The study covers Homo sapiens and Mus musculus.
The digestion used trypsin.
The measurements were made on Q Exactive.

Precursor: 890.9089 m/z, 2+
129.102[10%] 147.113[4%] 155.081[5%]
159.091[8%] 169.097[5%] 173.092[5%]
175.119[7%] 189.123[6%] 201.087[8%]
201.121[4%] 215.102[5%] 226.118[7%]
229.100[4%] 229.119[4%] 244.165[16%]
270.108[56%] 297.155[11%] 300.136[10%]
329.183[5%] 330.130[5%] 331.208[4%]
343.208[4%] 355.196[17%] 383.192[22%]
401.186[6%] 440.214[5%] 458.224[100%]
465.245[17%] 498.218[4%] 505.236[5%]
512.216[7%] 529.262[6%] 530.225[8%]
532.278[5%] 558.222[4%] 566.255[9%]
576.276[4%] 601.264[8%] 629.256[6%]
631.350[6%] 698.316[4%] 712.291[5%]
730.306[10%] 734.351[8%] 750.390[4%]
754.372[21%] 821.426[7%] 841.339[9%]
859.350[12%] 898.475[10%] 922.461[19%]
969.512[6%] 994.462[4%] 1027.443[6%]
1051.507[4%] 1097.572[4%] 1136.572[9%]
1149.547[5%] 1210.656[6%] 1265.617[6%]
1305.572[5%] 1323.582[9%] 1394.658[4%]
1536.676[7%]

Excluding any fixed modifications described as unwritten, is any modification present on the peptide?
Nope.

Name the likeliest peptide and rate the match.
1. AEEPMATEPAPAGAPGDLG (confidence 0.99)

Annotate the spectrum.
a2 173.092
y2 189.123
b2 201.087
internal PAG 226.118
internal PGD 270.108
internal APAG 297.155
internal PMA 300.136
b3 330.130
internal PGDL 383.192
internal PMAT 401.186
y5-H2O 440.214
y5 458.224
internal PAPAGA 465.245
y6 529.262
a5 530.225
b5 558.222
a6 601.264
b6 629.256
b7-H2O 712.291
b7 730.306
y9 754.372
b8-H2O 841.339
b8 859.350
y11 922.461
b10 1027.443
y12 1051.507
b14-H2O 1305.572
b14 1323.582